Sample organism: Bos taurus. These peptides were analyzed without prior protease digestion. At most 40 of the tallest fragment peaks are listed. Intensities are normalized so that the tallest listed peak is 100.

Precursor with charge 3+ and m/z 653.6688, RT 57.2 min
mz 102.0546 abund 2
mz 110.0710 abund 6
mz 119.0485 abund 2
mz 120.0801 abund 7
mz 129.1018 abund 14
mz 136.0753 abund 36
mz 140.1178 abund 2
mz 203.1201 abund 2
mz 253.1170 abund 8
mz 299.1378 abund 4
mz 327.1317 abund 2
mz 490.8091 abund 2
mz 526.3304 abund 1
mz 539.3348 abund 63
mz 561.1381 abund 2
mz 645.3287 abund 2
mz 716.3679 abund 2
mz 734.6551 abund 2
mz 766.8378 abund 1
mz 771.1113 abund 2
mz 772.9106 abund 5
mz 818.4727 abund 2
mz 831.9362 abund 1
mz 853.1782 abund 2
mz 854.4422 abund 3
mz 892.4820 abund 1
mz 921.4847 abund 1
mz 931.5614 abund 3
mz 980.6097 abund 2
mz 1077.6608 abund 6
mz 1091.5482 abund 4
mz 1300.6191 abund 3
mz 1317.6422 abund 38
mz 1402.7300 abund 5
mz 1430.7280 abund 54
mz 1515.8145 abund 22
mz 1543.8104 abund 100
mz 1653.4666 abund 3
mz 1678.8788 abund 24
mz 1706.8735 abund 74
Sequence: RRHPYFYAPELLYYA
Estimated confidence: probable
Modifications: none; Error: +0.3 ppm; Bond coverage: 5 of 14; Organism: Bos taurus; Measured neutral mass: 1957.985 Da; Order taken from the database: R1-A8, P9-E10, Y14-A15
Fragment matches: 253.1170: y2, 1091.5482: b8, 1317.6422: b10, 1430.7280: b11, 1543.8104: b12, 1706.8735: b13, 1300.6191: b10-NH3, 1402.7300: a11, 1515.8145: a12, 1678.8788: a13, 299.1378: YY-CO internal, 327.1317: YY internal, 102.0546: immonium E, 110.0710: immonium H, 120.0801: immonium F, 136.0753: immonium Y